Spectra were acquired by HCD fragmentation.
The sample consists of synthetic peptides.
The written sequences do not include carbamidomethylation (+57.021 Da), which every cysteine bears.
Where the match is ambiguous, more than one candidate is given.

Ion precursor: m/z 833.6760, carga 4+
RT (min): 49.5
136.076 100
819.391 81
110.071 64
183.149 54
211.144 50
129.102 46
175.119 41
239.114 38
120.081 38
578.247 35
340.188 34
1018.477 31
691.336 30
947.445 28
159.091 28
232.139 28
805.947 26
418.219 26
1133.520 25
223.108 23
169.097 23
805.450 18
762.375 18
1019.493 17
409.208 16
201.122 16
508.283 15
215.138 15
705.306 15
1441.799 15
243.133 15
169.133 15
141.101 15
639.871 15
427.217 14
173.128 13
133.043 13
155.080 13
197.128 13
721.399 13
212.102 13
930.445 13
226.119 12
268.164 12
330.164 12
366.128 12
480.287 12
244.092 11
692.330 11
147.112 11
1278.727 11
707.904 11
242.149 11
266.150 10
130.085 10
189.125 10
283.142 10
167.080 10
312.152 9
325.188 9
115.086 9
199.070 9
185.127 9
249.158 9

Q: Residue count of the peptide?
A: Length: 30 residues.

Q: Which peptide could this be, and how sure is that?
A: HTVGLSKLSLELYPAPLESYDAQGALCWGR
ID confidence: 99%
Also possible: none

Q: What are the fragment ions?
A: immonium H 110.07; immonium C(cam) 133.04; immonium Y 136.08; internal PA-28 141.10; immonium W 159.09; internal PA 169.10; internal TV-28 173.13; y(1) 175.12; internal PL-28 183.15; internal AL 185.13; internal TV 201.12; internal PL 211.14; internal LE-28 215.14; y(2) 232.14; b(2) 239.11; internal GAL 242.15; internal LE 243.13; internal PAP 266.15; internal SLE-18 312.15; internal SLE 330.16; internal PLE 340.19; internal SYD 366.13; y(3) 418.22; internal PLES 427.22; b(5) 508.28; y(4) 578.25; b(12)(2+) 639.87; y(5) 691.34; internal PLESYD 705.31; b(13)(2+) 721.40; y(6) 762.38; b(15)(2+) 805.45; b(15)(2+) M+1 805.95; y(7) 819.39; y(8) 947.45; y(9) 1018.48; y(10) 1133.52; b(12) 1278.73; b(13) 1441.80

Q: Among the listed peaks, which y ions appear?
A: y1, y2, y3, y4, y5, y6, y7, y8, y9 and y10.